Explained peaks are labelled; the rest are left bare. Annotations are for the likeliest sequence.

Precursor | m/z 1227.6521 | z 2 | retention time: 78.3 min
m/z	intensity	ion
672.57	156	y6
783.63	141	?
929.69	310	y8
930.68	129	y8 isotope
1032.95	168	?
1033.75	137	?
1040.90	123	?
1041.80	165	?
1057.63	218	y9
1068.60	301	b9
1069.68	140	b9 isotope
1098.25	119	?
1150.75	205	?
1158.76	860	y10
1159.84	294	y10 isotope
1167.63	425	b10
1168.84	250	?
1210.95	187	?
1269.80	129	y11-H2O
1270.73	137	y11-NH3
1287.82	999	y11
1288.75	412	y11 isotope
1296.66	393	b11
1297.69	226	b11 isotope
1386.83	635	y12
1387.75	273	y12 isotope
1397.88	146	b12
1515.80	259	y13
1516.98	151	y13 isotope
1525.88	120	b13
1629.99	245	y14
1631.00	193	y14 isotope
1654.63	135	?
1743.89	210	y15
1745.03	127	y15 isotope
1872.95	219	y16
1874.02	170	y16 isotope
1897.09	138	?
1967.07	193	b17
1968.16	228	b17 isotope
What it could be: {"IIELIENNEVETQEQLADLLK": 0.99}
Modifications: none
Chemical formula: C107H180N26O39
Monoisotopic mass: 2453.2901 Da
Backbone bonds with an ion: 11 of 20
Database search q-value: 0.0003
Stretches of unproven order: I1-I5, E14-Q15, L16-A17, D18-K21

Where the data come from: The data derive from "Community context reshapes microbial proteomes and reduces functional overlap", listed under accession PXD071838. Proteolysis was carried out with trypsin. The peptide ions were fragmented by CID. Low-resolution MS/MS; allow 0.5 m/z on fragment masses.